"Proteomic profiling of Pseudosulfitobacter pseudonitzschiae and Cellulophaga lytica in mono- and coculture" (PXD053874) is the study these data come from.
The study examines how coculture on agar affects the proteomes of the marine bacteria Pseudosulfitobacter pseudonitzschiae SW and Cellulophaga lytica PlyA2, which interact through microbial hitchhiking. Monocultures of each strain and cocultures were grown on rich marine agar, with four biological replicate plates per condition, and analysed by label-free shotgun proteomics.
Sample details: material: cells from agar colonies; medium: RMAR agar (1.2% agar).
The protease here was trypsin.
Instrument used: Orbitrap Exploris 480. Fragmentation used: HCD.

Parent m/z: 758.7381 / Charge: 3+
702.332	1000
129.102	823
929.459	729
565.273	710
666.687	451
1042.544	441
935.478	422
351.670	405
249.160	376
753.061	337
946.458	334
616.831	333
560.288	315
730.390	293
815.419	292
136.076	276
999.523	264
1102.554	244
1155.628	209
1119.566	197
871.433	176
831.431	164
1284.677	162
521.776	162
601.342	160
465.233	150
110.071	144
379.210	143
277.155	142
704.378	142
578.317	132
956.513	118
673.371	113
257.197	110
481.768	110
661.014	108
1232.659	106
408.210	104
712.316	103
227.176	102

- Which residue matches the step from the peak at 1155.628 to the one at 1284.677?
  The residue matching the gap of 129.049 is glutamate (E), residue mass 129.043.

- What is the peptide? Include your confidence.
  {"YLKKDENVEILNIHGEGFR": "99%"}

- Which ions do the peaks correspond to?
  immonium H = 110.07; immonium Y = 136.08; IL internal = 227.18; a2 = 249.16; KK internal = 257.20; b2 = 277.16; y6 2+ = 351.67; y3 = 379.21; y7 2+ = 408.21; y8 2+ = 465.23; y9 2+ = 521.78; b9 2+ = 560.29; y5 = 565.27; y10 2+ = 578.32; b10 2+ = 616.83; y17 3+ = 666.69; b11 2+ = 673.37; y6 = 702.33; y18 3+ = 704.38; b12 2+ = 730.39; prec-NH3 3+ = 753.06; y7 = 815.42; y15 2+ = 871.43; y8 = 929.46; y16 2+ = 935.48; y17 2+ = 999.52; y9 = 1042.54; b9 = 1119.57; y10 = 1155.63; b10 = 1232.66; y11 = 1284.68